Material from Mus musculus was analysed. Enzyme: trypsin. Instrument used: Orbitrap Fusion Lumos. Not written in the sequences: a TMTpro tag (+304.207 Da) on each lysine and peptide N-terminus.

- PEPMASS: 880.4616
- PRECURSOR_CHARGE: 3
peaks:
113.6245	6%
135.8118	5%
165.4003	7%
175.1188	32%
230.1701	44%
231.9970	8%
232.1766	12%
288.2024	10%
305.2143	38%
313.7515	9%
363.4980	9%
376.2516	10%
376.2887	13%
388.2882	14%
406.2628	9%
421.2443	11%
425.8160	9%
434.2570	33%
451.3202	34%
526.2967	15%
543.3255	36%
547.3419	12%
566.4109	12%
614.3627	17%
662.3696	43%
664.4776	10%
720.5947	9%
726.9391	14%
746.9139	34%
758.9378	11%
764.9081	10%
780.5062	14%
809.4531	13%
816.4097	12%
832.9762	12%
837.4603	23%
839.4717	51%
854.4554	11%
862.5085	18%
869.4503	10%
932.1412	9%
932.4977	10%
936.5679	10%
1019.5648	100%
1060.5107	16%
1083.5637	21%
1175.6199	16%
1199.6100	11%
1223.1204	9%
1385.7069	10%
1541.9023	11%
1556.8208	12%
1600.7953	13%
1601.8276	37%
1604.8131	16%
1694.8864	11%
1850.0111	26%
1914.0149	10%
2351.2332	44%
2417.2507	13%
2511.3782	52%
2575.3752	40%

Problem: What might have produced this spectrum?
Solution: ELDGM[Oxidation]EEKPM[Oxidation]PQAPGTLR - 99%

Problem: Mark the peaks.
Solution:
175.1188: y1
288.2024: y2
305.2143: cleaved tag
406.2628: a1
434.2570: b1
526.2967: y5-NH3
543.3255: y5
547.3419: b2
614.3627: y6
662.3696: b3
839.4717: y8
1019.5648: y10-CH4SO
1060.5107: b7-CH4SO
1083.5637: y10
1556.8208: b8
1914.0149: y15-CH4SO

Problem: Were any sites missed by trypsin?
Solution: Zero.

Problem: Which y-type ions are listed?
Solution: y1, y2, y5, y6, y8 and y10.